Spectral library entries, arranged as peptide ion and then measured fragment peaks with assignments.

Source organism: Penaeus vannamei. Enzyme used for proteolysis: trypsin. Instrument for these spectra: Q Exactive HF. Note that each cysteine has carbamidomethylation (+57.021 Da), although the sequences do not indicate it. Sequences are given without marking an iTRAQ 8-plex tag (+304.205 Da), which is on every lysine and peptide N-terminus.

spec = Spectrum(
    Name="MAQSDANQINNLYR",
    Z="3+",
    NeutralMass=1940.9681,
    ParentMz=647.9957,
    mass_to_charge=[101.071,110.072,136.076,139.087,141.093,143.101,145.100,147.110,149.117,153.107,157.097,158.081,159.104,163.111,169.134,175.119,197.128,201.183,203.066,203.184,205.190,219.193,221.194,223.201,240.137,249.159,253.079,254.145,286.150,292.128,295.172,303.180,305.208,323.218,338.184,340.163,376.247,384.217,405.218,405.555,414.554,418.292,420.237,424.279,435.317,436.247,449.216,451.318,452.271,463.088,466.242,470.917,477.768,478.272,489.332,489.921,507.285,527.941,533.322,555.300,565.312,579.326,580.337,590.337,607.334,615.306,616.842,625.349,625.845,635.343,638.358,638.853,646.374,679.354,705.366,742.389,745.441,761.427,790.903,791.401,792.439,793.431,837.405,857.413,861.439,875.474,908.444,920.492,922.454,928.472,946.476,955.543,988.533,989.534,990.519,990.660,1022.486,1073.553,1129.614,1147.631],
    int=[0.17,0.79,0.73,0.15,0.58,0.13,0.21,0.64,0.14,0.13,0.13,0.11,0.23,0.12,0.17,0.62,0.17,0.45,0.09,0.94,0.24,0.42,0.80,0.22,0.12,0.11,0.27,0.08,0.10,0.08,0.18,0.12,0.49,0.58,0.15,0.09,0.27,0.14,0.11,0.15,0.22,0.23,0.17,0.13,0.10,0.46,0.09,0.41,0.49,0.10,0.61,0.09,0.29,0.39,0.11,0.09,0.27,0.14,0.19,0.11,0.10,0.35,0.23,0.09,0.10,0.13,0.32,0.21,1.00,0.17,0.08,0.11,0.09,0.48,0.09,0.38,0.10,0.12,0.10,0.14,0.33,0.11,0.26,0.24,0.09,0.09,0.13,0.09,0.17,0.09,0.13,0.14,0.13,0.59,0.12,0.12,0.09,0.17,0.12,0.34],
    annotation=["Q immonium","","Y immonium","","","","","","","","","","","","","y1","","","","","","","","","","","","","","","","","","","y2","","","","","","","","","","","b1","","","","","","","","","","","b2","","","","y4","","","","","","","","","b3","","","","y5","b4-NH3","","","","","","y6","","b5","","","","b6","y7","","","","","","","","","b7","","",""]
)
How sure: firm, 99%